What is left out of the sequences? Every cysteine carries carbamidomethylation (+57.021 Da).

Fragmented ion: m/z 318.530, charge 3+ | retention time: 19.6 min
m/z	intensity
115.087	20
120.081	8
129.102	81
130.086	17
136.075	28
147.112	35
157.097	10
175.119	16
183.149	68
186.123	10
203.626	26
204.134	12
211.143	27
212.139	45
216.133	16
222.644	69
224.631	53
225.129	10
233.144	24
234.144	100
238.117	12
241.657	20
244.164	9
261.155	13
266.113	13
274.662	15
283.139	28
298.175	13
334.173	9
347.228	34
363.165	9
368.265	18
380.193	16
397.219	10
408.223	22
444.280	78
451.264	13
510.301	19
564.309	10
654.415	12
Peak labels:
129.102,y1-H2O
130.086,y1-NH3
147.112,y1
183.149,int. PI-CO
186.123,int. GK
211.143,int. PI
216.133,y2-H2O
222.644,y4++
234.144,y2
283.139,b3-NH3
298.175,int. PIS
347.228,y3
380.193,b4-NH3
397.219,b4
444.280,y4
510.301,b5
654.415,y6
Proposed sequence: NGKPIPISK (secure)
PTMs: none
Chemical formula: C43H76N12O12
Calculated monoisotopic mass: 952.5706 Da
Matched intensity: 60%
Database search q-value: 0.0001
Order not shown by the fragments: N1-K3

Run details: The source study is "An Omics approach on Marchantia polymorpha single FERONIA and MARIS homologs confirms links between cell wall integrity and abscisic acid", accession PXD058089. The sample material stems from Marchantia polymorpha. Sample conditions: run type: fraction series; material: thallus with rhizoids; pooled conditions: Tak-1, Tak-2, Mpfer-1, Mpmri-1; extract: strong cation exchange fractionation; fraction: SCX fraction 8. The protein sample was treated with trypsin for digestion. Fragmentation by HCD; spectra measured on Q Exactive Plus.